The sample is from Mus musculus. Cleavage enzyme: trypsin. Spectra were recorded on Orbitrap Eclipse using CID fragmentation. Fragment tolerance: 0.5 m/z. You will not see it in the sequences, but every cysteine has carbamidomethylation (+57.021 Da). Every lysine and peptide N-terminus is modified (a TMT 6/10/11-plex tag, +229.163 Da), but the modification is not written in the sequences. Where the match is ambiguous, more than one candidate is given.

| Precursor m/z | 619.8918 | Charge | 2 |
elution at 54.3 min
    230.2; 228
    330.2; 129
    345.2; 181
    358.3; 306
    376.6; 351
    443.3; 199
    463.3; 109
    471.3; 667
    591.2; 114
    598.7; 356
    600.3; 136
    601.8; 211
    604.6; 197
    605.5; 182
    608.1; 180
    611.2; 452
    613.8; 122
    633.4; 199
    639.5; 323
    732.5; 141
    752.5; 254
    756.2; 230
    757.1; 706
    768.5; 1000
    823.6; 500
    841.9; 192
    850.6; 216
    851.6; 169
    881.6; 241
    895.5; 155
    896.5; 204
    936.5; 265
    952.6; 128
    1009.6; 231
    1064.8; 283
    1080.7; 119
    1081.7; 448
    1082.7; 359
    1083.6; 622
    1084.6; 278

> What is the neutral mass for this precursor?
Subtract 1.00728 from the m/z and multiply the result by 2: 1237.769 Da.

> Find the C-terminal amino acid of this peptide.
Arginine, written R.

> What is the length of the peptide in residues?
Residues: 10.

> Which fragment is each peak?
- y5, 600.3
- y7 +PA, 768.5
- y8 +L, 881.6
- y9 +A, 952.6
- b2 +GA, 358.3
- b3 +L, 471.3
- b5 +PA, 639.5
- b6 +L, 752.5
- b7 +A, 823.6
- b9 +LQ, 1064.8
- a2, 330.2
- a3, 443.3
- precursor-18^2, 611.2

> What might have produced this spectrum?
1. GALPALALQR (0.99)